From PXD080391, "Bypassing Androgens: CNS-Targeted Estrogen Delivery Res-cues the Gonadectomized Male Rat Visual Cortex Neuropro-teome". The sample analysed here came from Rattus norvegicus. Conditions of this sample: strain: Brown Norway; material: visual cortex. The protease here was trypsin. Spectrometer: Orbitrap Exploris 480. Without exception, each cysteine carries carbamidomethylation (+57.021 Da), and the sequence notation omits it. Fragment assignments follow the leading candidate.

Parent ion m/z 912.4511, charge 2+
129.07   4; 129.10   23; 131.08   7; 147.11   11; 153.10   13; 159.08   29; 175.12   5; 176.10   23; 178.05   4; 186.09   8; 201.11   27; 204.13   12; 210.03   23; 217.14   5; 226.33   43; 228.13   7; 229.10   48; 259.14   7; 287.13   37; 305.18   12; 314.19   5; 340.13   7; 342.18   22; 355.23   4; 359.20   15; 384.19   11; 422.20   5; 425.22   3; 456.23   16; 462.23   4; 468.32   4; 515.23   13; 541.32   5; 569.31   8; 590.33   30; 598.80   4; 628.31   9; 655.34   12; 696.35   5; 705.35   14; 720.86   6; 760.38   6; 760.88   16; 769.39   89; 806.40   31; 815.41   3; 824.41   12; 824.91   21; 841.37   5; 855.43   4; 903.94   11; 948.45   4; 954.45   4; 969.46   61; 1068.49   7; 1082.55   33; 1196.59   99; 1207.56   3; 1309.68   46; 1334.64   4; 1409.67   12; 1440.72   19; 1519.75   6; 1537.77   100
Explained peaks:
- y13, 1537.77
- y10, 1196.59
- y13++, 769.39
- y8, 969.46
- int. PM, 229.10
- y11, 1309.68
- b3, 287.13
- y9, 1082.55
- y7, 806.40
- y5, 590.33
- b2, 159.08
- int. PM-CO, 201.11
- y1-H2O, 129.10
- int. PMI, 342.18
- y14-NH3++, 824.91
- y12, 1440.72
- int. PMIN, 456.23
- y13-NH3++, 760.88
- y6, 705.35
- b5, 515.23
- y14-H2O++, 824.41
- y2, 204.13
- y11++, 655.34
- y3, 305.18
- precursor-NH3++, 903.94
- y1, 147.11
- b4, 384.19
- b6, 628.31
- int. PMINL, 569.31
- int. GQ, 186.09
- a2, 131.08
- a3, 259.14
- int. IN, 228.13
- y13-H2O++, 760.38
- y12++, 720.86
- b8, 855.43
- y10++, 598.80
Best match: TGQPMINLYTDRETGK (confidence 0.99)
Modified residues: none
Chemical formula: C77H126N22O27S
Precursor mass error: -0.4 ppm
Backbone bonds with an ion: 13 of 15
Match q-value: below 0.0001
Order not fixed by the main ion series: T1-G2, R12-E13